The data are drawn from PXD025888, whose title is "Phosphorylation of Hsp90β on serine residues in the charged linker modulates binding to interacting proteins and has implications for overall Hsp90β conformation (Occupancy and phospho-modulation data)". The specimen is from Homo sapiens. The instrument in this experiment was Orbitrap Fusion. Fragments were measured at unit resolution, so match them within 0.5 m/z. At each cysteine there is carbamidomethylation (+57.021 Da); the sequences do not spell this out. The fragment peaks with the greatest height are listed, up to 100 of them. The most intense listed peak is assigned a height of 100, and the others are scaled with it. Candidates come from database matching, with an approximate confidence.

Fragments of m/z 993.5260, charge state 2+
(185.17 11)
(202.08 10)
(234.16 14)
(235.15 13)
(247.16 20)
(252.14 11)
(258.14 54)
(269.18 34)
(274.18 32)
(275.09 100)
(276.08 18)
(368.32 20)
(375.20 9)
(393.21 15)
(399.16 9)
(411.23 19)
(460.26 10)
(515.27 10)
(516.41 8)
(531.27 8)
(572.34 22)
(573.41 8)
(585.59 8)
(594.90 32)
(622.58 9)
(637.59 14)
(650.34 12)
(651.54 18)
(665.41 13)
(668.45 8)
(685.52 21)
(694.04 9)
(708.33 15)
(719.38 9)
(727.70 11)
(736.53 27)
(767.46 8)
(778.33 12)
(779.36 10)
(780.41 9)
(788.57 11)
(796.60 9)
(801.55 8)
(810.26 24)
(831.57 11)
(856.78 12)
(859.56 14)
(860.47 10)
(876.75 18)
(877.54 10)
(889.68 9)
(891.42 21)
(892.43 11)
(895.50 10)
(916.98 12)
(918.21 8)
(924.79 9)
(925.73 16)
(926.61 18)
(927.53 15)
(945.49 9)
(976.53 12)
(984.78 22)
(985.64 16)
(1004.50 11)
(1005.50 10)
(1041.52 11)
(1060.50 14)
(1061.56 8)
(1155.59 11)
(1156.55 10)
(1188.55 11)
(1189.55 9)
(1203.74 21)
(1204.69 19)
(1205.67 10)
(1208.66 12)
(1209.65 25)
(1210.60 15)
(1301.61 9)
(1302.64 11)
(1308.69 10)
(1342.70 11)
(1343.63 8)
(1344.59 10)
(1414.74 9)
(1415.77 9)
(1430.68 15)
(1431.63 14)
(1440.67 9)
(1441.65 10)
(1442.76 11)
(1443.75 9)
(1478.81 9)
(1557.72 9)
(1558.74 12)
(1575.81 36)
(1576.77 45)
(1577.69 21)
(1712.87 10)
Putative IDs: {"HHK(+8.01)PHWNDGAILGFVNK(+8.01)": "99%"}
PTMs: a heavy SILAC label on K3 and a heavy SILAC label on K17
Formula: C79[13C]12H132N24[15N]4O22
Monoisotopic mass: 1985.0355 Da
Error: +1.0 ppm
Backbone bonds with an ion: 12 of 16
Taxon: Homo sapiens
Measured neutral mass: 1985.037 Da
Order not shown by the fragments: H5-W6, G9-A10, N16-K17
Identified fragments: a2 247.16; y2-17 252.14; y2 269.18; b2 275.09; y3 368.32; b3-18 393.21; b3 411.23; y4 515.27; y5 572.34; y5 13C 573.41; b10(2+) 594.90; y6 685.52; y14(2+) 788.57; b6 831.57; y9 926.61; b7 945.49; parent-18(2+) 984.78; y10 1041.52; b8 1060.50; b8 13C 1061.56; y11 1155.59; y11 13C 1156.55; b10 1188.55; b10 13C 1189.55; b11 1301.61; b12 1414.74; b12 13C 1415.77; y13 1478.81; y14 1575.81